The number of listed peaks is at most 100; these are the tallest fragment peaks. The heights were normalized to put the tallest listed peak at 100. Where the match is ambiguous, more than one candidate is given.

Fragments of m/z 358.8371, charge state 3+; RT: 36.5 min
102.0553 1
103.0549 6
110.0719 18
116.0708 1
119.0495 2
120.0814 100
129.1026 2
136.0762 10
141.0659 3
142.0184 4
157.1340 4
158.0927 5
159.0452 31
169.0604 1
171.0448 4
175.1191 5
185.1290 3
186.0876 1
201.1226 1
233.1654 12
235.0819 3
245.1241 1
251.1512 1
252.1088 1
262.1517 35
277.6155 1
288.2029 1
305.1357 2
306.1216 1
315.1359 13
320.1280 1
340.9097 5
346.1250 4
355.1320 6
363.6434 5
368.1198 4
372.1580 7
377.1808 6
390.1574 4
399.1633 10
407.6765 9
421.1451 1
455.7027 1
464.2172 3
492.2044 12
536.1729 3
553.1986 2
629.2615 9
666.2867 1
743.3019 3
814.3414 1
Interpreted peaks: immonium H at 110.07 | immonium F at 120.08 | LA-28 internal at 157.13 | y1-17 at 158.09 | y1 at 175.12 | LA internal at 185.13 | AN internal at 186.09 | a2 at 233.17 | y2-17 at 245.12 | NH internal at 252.11 | y2 at 262.15 | y5^2 at 315.14 | y6-17^2 at 363.64 | HDD internal at 368.12 | y6^2 at 372.16 | y3 at 377.18 | y7-17^2 at 399.16 | y7^2 at 407.68 | y8-17^2 at 455.70 | y8^2 at 464.22 | y4 at 492.20 | y5 at 629.26 | y6 at 743.30 | y7 at 814.34
Peptide call: FLANHDDSR
Confidence: 99%
Modifications: none; Monoisotopic mass: 1073.4890 Da; Precursor error: +0.4 ppm; Order not shown by the fragments: none

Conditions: Organism(s): Homo sapiens. Experimental condition: material: cultured cells; method: SILAC triplex (light, medium, heavy), Q Exactive HCD DDA; mixed cell types: embryonic stem cells, embryonic stem cell-derived MSC, bone marrow-derived MSC; extract: cytosolic protein fraction; fraction: 4. Dissociation method: HCD.